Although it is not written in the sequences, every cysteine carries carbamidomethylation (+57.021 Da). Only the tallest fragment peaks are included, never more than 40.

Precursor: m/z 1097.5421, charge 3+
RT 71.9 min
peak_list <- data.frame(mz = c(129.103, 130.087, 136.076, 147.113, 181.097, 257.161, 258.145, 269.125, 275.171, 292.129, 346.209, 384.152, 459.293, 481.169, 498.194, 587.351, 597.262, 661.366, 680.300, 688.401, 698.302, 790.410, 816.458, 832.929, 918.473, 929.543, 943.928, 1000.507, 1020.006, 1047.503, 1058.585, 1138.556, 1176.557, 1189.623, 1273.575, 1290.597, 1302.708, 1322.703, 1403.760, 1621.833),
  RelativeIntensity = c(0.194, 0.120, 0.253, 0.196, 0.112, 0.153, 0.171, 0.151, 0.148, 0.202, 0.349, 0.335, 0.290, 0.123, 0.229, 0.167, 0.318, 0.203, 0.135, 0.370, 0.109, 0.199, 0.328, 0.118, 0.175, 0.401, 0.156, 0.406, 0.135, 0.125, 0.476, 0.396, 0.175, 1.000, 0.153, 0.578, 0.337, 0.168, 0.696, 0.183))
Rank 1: YQQKLEQEENPGNDNVTIMELQTQLAQK picked at isotope +1
Confidence: 90%
Other candidates: none close
Modifications: none; Molecular formula: C139H225N39O51S; Theoretical neutral mass: 3288.5932 Da; Bonds covered: 19 of 27; From protein: Golgin subfamily A member 4 (GOLGA4, Q13439); Position in protein: 2088-2115; Taxon: Homo sapiens; Precursor neutral mass: 3289.604 Da (M+1 peak); Order not shown by the fragments: Y1-Q2, Q3-L5, P11-V16
Explained peaks: 129.103 (y1-H2O); 130.087 (y1-NH3); 136.076 (imm Y); 147.113 (y1); 257.161 (y2-H2O); 258.145 (y2-NH3); 269.125 (int(NPG)); 275.171 (y2); 292.129 (b2); 346.209 (y3); 384.152 (int(PGND)); 459.293 (y4); 498.194 (int(PGNDN)); 587.351 (y5); 597.262 (int(PGNDNV)); 661.366 (b5); 688.401 (y6); 790.410 (b6); 816.458 (y7); 918.473 (b7); 929.543 (y8); 943.928 (b16^2+); 1000.507 (y18^2+); 1047.503 (b8); 1058.585 (y9); 1176.557 (b9); 1189.623 (y10); 1273.575 (b10-NH3); 1290.597 (b10); 1302.708 (y11); 1403.760 (y12)

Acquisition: The analysed material came from Homo sapiens. Experimental condition: material: bladder tissue; method: LC-MS/MS, Q Exactive HF. Protease: trypsin. Fragmentation mode: HCD.